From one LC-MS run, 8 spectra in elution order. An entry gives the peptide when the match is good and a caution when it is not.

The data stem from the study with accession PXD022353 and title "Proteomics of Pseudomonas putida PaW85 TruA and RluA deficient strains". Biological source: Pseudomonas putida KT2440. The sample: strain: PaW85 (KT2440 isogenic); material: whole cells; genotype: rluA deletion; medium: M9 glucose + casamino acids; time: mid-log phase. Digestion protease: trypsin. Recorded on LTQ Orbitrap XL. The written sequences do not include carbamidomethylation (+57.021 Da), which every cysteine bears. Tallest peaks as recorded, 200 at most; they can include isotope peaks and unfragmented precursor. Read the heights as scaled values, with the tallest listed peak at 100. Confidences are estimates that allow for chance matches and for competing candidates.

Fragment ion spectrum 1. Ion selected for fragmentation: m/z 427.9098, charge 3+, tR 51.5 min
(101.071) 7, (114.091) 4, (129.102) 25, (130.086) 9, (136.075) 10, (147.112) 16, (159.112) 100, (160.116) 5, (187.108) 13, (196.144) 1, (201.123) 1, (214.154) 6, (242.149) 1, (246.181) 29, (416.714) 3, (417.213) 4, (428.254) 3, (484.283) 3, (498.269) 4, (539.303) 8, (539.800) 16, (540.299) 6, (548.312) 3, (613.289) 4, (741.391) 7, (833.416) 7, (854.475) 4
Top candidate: SVQLIKDHDVK [very high, 99%]
Elemental formula: C56H96N16O18; Backbone bonds with an ion: 8 of 10; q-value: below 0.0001; Source protein: Glutamine synthetase (glnA, Q88CY3); Measured neutral mass: 1280.708 Da
Annotation:
101.07 Q immonium
129.10 y1-H2O
130.09 y1-NH3
147.11 y1
159.11 a2
160.12 a2 M+1
187.11 b2
214.15 int QL-CO
242.15 int QL
246.18 y2
484.28 y8++
498.27 y4
539.30 y9-H2O++
539.80 y9-NH3++
540.30 y9-NH3++ M+1
548.31 y9++
613.29 y5
741.39 y6
854.48 y7

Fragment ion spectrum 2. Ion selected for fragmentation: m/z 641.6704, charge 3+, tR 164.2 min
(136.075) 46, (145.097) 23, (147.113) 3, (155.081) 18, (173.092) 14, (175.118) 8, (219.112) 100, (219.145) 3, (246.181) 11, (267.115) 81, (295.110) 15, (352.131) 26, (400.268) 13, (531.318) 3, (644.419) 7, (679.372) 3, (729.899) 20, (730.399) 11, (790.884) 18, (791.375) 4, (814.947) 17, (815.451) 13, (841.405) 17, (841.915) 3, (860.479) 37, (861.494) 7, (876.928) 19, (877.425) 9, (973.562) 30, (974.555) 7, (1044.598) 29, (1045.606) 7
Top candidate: YMGLTANQAITDIKLDR [very high, 99%]
Elemental formula: C83H139N23O27S; Backbone bonds with an ion: 9 of 16; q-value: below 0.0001; Source protein: 3-isopropylmalate dehydratase large subunit (leuC, Q88LE8); Measured neutral mass: 1921.989 Da
Annotation:
136.08 Y immonium
145.10 int TA-CO
155.08 int TA-H2O
173.09 int TA
175.12 y1
267.12 a2
295.11 b2
352.13 b3
531.32 y4
679.37 y12++
729.90 y13++
730.40 y13++ M+1
814.95 y15++
815.45 y15++ M+1
860.48 y7
973.56 y8
1044.60 y9
1045.61 y9 M+1

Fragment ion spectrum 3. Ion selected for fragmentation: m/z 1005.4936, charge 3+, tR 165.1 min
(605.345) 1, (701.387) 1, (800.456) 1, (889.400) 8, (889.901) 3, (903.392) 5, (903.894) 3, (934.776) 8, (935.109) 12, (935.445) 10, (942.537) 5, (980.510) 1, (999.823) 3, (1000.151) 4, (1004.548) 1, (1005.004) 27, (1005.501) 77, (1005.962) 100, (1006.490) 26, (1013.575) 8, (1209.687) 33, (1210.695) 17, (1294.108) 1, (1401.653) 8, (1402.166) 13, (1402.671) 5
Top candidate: VISEGGDFNHGFTYSGHPVAAAVGLENLR [very low, 30%] / VLSEGGDFNHGFTYSGHPVAAAVGLENLR [very low, 30%]
Measured neutral mass: 3013.459 Da
Annotation, taking the likeliest candidate:
605.35 y12++
701.39 y6
800.46 y7
903.39 b17++
903.89 b17++ M+1
934.78 y27+++
935.11 y27+++ M+1
935.45 y27+++ M+2
942.54 y9
999.82 precursor-NH3+++
1000.15 precursor-NH3+++ M+1
1013.58 y10
1209.69 y12
1210.70 y12 M+1
1401.65 y27++
1402.17 y27++ M+1
1402.67 y27++ M+2

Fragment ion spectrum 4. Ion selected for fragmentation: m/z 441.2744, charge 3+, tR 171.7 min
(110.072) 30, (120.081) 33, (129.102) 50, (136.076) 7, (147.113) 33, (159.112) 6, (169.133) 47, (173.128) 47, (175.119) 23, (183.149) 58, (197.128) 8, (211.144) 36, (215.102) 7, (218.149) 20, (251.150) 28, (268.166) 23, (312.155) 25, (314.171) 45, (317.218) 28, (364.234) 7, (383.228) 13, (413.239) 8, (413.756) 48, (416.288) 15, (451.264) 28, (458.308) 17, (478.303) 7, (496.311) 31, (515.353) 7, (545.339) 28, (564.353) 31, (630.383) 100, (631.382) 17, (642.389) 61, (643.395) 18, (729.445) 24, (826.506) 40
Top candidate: VSVPLPVDVVVAK [very high, 99%]
Elemental formula: C62H108N14O17; Backbone bonds with an ion: 9 of 12; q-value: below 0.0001; Source protein: Phosphoglycerate kinase (pgk, Q88D64); Measured neutral mass: 1320.801 Da
Annotation:
129.10 y1-H2O
147.11 y1
159.11 y3++
218.15 y2
268.17 b3-H2O
312.16 int PVD
314.17 int VDV
317.22 y3
383.23 b4
413.24 int VDVV
413.76 y8++
416.29 y4
478.30 b5-H2O
496.31 b5
515.35 y5
630.38 y6
631.38 y6 M+1
729.45 y7
826.51 y8

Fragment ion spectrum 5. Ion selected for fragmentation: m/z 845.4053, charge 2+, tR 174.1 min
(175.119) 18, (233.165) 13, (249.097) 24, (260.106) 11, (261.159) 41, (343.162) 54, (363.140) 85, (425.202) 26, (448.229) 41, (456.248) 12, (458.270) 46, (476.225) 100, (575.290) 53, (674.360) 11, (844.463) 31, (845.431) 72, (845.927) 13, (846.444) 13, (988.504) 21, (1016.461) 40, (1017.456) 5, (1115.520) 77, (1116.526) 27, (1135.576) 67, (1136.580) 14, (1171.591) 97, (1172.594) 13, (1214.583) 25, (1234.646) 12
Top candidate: [Gln->pyro-Glu]-QHNLVVFSDEIYDK [high, 90%]
Elemental formula: C77H112N18O25; Backbone bonds with an ion: 6 of 13; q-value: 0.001; Source protein: Glutamate-pyruvate aminotransferase AlaA (alaA, Q88LQ7); Measured neutral mass: 1688.796 Da
Annotation:
249.10 b2
363.14 b3
425.20 y3
448.23 a4
476.23 b4
575.29 b5
674.36 b6
1016.46 y8
1017.46 y8 M+1
1115.52 y9
1116.53 y9 M+1
1214.58 y10

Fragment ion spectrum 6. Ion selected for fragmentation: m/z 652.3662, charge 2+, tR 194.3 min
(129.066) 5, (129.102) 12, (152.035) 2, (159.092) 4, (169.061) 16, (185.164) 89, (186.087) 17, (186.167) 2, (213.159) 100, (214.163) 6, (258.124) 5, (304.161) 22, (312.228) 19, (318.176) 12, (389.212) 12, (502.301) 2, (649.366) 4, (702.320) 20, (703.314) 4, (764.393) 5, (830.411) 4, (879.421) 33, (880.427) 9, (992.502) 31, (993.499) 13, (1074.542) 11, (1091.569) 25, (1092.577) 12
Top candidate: VLVIDDFLANGK [very high, 99%]
Elemental formula: C60H98N14O18; Backbone bonds with an ion: 8 of 11; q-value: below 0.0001; Source protein: Xanthine phosphoribosyltransferase (xpt, Q88CB6); Measured neutral mass: 1302.718 Da
Annotation:
129.10 y1-H2O
185.16 a2
186.09 int AN
186.17 a2 M+1
213.16 b2
214.16 b2 M+1
312.23 b3
318.18 y3
389.21 y4
502.30 y5
649.37 y6
764.39 y7
879.42 y8
880.43 y8 M+1
992.50 y9
993.50 y9 M+1
1074.54 y10-NH3
1091.57 y10
1092.58 y10 M+1

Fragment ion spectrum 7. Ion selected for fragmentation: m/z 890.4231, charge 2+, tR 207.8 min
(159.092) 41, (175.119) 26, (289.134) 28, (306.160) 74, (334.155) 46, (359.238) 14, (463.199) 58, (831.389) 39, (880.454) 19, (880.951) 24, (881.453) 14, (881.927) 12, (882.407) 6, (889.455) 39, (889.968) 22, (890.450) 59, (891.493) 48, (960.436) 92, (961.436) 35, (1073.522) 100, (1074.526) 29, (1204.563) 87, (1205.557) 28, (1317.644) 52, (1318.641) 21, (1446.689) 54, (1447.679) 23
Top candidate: WFELMIENQDDLAR [very high, 99%]
Elemental formula: C79H118N20O25S; Backbone bonds with an ion: 8 of 13; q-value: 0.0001; Source protein: Glutarate-semialdehyde dehydrogenase (davD, Q88RC0); Measured neutral mass: 1778.832 Da
Annotation:
159.09 W immonium
175.12 y1
306.16 a2
334.16 b2
359.24 y3
463.20 b3
831.39 y7
960.44 y8
961.44 y8 M+1
1073.52 y9
1074.53 y9 M+1
1204.56 y10
1205.56 y10 M+1
1317.64 y11
1318.64 y11 M+1
1446.69 y12

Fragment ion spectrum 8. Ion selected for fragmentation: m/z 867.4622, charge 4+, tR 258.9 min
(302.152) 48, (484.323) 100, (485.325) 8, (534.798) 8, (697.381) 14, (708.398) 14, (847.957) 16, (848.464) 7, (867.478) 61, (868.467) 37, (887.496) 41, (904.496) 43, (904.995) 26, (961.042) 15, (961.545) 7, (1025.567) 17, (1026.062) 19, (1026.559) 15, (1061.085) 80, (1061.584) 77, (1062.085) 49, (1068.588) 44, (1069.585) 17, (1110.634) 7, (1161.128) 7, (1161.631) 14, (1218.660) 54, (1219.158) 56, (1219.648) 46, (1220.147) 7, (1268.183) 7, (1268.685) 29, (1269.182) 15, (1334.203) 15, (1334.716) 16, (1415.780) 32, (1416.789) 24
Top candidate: LGMLGSIEMVDTVAELLAAHPHLPLVCDPVLR [high, 90%]
Elemental formula: C154H256N40O44S3; Backbone bonds with an ion: 13 of 31; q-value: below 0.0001; Source protein: hydroxymethylpyrimidine kinase (thiD, Q88DP2); Measured neutral mass: 3465.820 Da
Annotation:
302.15 b3
484.32 y4
485.33 y4 M+1
534.80 y9++
708.40 y12++
847.96 y15++
848.46 y15++ M+1
904.50 y16++
905.00 y16++ M+1
961.04 y17++
961.55 y17++ M+1
1025.57 y18++
1026.06 y18++ M+1
1026.56 y18++ M+2
1061.09 y19++
1061.58 y19++ M+1
1062.09 y19++ M+2
1068.59 y9
1069.59 y9 M+1
1110.63 y20++
1161.13 y21++
1161.63 y21++ M+1
1218.66 y22++
1219.16 y22++ M+1
1268.18 y23++
1415.78 y12
1416.79 y12 M+1